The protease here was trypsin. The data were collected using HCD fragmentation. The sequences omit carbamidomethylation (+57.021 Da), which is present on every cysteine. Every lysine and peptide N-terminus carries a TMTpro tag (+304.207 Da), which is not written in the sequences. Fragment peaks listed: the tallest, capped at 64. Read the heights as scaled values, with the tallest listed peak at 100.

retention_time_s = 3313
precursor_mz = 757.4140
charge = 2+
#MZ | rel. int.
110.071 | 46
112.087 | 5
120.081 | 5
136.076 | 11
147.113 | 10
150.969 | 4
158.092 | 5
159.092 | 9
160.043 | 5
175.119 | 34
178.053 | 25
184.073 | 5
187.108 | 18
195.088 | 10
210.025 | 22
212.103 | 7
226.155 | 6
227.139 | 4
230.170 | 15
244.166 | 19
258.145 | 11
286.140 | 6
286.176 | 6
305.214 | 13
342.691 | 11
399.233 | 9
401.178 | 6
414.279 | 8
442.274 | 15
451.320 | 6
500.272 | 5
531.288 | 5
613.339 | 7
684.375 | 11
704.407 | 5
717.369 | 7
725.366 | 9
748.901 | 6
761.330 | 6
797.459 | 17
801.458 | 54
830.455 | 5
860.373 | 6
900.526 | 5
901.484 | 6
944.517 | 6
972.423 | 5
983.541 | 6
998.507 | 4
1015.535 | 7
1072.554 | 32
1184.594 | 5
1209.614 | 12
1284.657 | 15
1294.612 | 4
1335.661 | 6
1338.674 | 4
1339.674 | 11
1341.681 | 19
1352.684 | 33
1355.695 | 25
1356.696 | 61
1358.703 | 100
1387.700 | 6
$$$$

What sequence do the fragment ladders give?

A neutral mass of 1512.813 Da follows from the precursor at m/z 757.4140 with charge 2+.

y series, read from the C-terminus, starting from water plus a proton (19.018):
y1 175.119: +156.101 = R
y? 531.288: +356.169 = unidentified residues
y? 717.369: +186.081 = W
y? 830.455: +113.086 = L/I
y? 901.484: +71.029 = A
y? 1015.535: +114.051 = N
y? 1072.554: +57.019 = G
Mass difference, last y ion to MH+: 441.27 = H with the terminal +304.21

Start at 1.007 (a proton) and follow the b series from the N-terminus:
b1 442.274: +441.267 = H with the terminal +304.21
b3 613.339: +171.065 = a gap that could be G + N
b4 684.375: +71.036 = A
b5 797.459: +113.084 = L/I
b6 983.541: +186.082 = W

So far the sequence reads HGNALW[356.169 Da]R, with masses in place of the unread parts. Leu and Ile weigh the same, so both are written L.

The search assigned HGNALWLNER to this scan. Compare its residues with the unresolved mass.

LNE accounts for the 356.169 gap (calc. 356.170).
The peptide's calculated mass is 1512.812 Da.

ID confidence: 99%
Peaks accounted for: y1 at 175.119; y4 at 531.288; y5 at 717.369; y6 at 830.455; y7 at 901.484; y8 at 1015.535; y9 at 1072.554; b1 at 442.274; b3 at 613.339; b4 at 684.375; b5 at 797.459; b5(2+) at 399.233; b6 at 983.541; y1-NH3 at 158.092; y3-NH3 at 401.178; y8-NH3 at 998.507; a1 at 414.279; parent-NH3(2+) at 748.901; imm(H) at 110.071; imm(R-NH3) at 112.087; imm(W) at 159.092; tag ion at 305.214